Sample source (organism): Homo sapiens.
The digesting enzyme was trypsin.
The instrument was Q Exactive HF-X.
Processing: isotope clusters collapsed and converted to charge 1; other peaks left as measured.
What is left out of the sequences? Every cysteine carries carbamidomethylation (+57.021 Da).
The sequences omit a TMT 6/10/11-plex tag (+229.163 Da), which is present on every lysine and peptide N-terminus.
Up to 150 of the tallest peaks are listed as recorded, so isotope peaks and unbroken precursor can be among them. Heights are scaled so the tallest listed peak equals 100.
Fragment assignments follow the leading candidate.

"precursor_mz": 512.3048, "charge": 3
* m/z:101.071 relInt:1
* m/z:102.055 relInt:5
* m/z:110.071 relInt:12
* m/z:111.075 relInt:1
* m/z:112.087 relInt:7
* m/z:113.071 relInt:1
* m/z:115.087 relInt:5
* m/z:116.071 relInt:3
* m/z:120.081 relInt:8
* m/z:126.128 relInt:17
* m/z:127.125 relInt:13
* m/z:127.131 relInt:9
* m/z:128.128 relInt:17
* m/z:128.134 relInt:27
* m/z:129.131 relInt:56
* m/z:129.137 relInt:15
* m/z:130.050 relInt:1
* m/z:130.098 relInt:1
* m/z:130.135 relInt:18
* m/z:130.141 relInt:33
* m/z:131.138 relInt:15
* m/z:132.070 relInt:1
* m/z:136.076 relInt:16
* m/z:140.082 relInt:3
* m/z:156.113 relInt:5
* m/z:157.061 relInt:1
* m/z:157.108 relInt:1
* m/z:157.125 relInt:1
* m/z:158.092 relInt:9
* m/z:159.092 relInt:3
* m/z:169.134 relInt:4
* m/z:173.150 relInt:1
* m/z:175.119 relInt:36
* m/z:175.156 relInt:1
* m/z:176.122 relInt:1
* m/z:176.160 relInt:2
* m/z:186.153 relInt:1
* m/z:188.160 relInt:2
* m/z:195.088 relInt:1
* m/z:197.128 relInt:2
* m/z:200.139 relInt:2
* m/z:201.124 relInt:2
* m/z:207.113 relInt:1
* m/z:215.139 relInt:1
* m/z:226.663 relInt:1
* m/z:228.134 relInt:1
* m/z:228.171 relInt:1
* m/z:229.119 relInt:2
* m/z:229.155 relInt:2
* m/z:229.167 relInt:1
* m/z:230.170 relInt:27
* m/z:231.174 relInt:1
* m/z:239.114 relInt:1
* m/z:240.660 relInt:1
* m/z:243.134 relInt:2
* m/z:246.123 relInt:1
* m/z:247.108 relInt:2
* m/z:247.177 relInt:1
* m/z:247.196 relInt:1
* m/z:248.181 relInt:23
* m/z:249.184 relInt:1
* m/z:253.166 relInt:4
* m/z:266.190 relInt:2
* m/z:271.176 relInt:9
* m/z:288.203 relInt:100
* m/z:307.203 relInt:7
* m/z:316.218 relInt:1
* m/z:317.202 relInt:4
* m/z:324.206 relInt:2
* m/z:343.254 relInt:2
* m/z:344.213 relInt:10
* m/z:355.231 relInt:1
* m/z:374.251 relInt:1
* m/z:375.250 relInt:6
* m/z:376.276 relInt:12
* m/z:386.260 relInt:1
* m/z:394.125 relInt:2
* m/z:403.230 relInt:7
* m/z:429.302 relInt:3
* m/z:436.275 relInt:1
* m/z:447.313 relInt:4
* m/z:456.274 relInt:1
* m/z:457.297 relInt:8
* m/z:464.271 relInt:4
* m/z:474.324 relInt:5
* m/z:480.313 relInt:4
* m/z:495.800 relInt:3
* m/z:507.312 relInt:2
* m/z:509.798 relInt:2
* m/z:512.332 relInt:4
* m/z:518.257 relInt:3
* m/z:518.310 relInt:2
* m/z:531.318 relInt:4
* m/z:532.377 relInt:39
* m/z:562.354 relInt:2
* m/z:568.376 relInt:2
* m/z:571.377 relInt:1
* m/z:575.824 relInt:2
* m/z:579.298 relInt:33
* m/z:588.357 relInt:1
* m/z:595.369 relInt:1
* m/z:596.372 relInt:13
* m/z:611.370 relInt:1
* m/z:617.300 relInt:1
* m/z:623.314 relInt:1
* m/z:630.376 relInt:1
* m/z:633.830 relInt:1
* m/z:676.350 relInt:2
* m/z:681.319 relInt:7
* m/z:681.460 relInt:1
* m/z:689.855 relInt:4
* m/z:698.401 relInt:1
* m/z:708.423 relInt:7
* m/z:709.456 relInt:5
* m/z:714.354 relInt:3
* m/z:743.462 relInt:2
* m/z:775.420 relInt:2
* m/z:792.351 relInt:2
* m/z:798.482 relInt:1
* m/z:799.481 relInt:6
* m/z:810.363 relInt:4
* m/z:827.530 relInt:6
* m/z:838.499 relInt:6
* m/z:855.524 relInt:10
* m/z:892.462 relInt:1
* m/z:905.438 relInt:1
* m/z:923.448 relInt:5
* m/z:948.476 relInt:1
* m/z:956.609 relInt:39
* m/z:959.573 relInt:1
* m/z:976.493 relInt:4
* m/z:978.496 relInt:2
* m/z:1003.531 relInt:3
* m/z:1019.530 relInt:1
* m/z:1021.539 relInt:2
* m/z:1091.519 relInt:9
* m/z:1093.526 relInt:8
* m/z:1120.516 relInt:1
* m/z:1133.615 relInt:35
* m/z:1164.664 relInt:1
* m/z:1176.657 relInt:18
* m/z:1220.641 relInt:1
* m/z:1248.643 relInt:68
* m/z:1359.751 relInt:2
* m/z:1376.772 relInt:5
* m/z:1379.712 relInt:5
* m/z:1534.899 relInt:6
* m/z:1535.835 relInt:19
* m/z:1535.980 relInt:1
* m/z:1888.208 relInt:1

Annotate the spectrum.
175.119 -> y1, 532.377 -> y2, 324.206 -> y3^2+, 956.609 -> y6, 317.202 -> b1, 464.271 -> b2, 579.298 -> b3, 676.350 -> b4, 775.420 -> b5, 1003.531 -> b7, 157.108 -> y1-H2O, 158.092 -> y1-NH3, 630.376 -> y3-NH3, 743.462 -> y4-NH3, 436.275 -> a2, 1534.899 -> precursor, 112.087 -> R-NH3 immonium, 120.081 -> F immonium, 230.170 -> cleaved tag, 126.128 -> reporter, 127.125 -> reporter, 127.131 -> reporter, 128.128 -> reporter, 128.134 -> reporter, 129.131 -> reporter, 129.137 -> reporter, 130.135 -> reporter, 130.141 -> reporter, 131.138 -> reporter, 176.122 -> y1 13C, 231.174 -> cleaved tag 13C

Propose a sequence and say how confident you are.
SFDPVLDKR
Reliability: confident
Other candidates: none